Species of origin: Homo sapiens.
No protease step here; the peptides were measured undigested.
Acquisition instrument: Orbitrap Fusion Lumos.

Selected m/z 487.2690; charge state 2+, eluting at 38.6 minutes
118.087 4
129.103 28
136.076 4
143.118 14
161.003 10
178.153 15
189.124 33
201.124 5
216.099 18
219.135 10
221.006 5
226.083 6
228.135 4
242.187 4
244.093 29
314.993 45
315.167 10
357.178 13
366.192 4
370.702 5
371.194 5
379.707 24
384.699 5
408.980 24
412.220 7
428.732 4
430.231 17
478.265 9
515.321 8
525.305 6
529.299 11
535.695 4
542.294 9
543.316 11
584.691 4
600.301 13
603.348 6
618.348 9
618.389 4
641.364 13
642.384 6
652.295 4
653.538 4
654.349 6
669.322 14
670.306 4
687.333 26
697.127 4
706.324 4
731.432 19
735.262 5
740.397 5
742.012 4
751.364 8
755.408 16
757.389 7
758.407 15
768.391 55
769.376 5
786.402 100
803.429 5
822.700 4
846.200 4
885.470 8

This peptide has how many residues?
9 amino acid residues.

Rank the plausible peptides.
GLKDQVNTV - 0.98

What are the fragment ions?
118.087: y1 | 143.118: a2 | 201.124: y2-H2O | 219.135: y2 | 315.167: y3-H2O | 428.732: b8++ | 478.265: precursor-H2O++ | 542.294: b5 | 641.364: b6 | 755.408: b7 | 786.402: y7-NH3 | 803.429: y7
Apparently also in the isolation window: NEIKDSVVA, charge 2, m/z 487.76; its peaks: 189.124: y2 | 244.093: b2 | 357.178: b3 | 600.301: b5 | 618.348: y6 | 687.333: b6 | 731.432: y7 | 885.470: b8